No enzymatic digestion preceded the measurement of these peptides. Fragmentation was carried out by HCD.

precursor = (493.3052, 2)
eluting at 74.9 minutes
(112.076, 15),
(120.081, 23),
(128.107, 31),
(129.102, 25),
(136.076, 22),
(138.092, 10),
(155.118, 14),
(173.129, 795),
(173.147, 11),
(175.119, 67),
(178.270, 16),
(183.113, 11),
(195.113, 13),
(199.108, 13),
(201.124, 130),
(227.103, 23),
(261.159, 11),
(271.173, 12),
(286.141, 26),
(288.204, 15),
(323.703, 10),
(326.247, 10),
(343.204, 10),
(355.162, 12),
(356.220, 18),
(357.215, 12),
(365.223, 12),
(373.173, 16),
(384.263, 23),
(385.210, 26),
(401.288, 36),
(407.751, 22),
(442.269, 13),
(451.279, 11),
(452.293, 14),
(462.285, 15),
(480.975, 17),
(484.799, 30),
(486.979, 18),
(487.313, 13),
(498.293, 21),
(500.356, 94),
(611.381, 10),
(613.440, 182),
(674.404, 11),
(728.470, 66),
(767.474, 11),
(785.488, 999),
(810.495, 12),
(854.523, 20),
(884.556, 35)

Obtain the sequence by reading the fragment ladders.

Charge 2+ and m/z 493.3052 put the neutral mass of the precursor at 984.596 Da.

y ions read from the C-terminal end; the starting point is water plus a proton (19.018):
y1 175.119: +156.101 = R
y2 288.204: +113.085 = L/I
y3 401.288: +113.084 = L/I
y4 500.356: +99.068 = V
y5 613.440: +113.084 = L/I
y6 728.470: +115.030 = D
y7 785.488: +57.018 = G
y8 884.556: +99.068 = V
Mass difference, last y ion to MH+: 101.05 = T

b fragments, read from the N-terminus, starting with one proton (1.007):
b2 201.124: +200.117 = a gap (could be L/I + S, or T + V, in either order)
b4 373.173: +172.049 = a gap (could be D + G, in either order)

The matching sequence is TVGDIVLLR, which has a calculated mass of 984.597 Da. The masses do not tell L from I, so that choice is not read from the ladders.

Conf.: 99%
Explained peaks: 173.129 (a2+), 175.119 (y1+), 183.113 (b2-H2O+), 201.124 (b2+), 286.141 (internal GDI), 288.204 (y2+), 355.162 (b4-H2O+), 373.173 (b4+), 384.263 (y3-NH3+), 385.210 (internal VGDI), 401.288 (y3+), 500.356 (y4+), 613.440 (y5+), 728.470 (y6+), 767.474 (y7-H2O+), 785.488 (y7+), 884.556 (y8+)